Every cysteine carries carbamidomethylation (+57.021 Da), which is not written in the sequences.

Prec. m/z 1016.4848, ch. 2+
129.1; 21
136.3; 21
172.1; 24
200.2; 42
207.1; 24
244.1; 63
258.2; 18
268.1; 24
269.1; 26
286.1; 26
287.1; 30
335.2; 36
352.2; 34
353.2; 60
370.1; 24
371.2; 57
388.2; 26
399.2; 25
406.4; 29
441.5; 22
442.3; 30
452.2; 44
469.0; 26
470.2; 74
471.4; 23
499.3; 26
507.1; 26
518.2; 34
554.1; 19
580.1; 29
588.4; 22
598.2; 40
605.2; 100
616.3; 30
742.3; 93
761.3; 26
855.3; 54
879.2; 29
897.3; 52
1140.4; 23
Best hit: QASTVEYLPGMLHSNCPK - firm
Modifications: only the fixed ones | Elemental formula: C87H138N24O28S2 | Theoretical neutral mass: 2030.9554 Da | Precursor error: -0.2 ppm | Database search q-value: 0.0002 | Observed mass: 2030.955 Da
Peak annotations: 244.1 [y2+] | 518.2 [y4+] | 605.2 [y5+] | 742.3 [y6+] | 855.3 [y7+] | 1140.4 [y10+] | 200.2 [b2+] | 287.1 [b3+] | 388.2 [b4+] | 616.3 [b6+] | 129.1 [y1-H2O+] | 269.1 [b3-H2O+] | 370.1 [b4-H2O+] | 371.2 [b4-NH3+] | 470.2 [b5-NH3+] | 761.3 [b7-H2O+] | 172.1 [a2+] | 588.4 [a6+] | 471.4 [b5-NH3+ M+1]

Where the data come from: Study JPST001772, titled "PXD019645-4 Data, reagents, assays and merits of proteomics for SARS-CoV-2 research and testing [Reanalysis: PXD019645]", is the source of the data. Enzyme used for proteolysis: trypsin. Acquisition instrument: Orbitrap Fusion Lumos. MS2 resolution: low (0.5 m/z tolerance).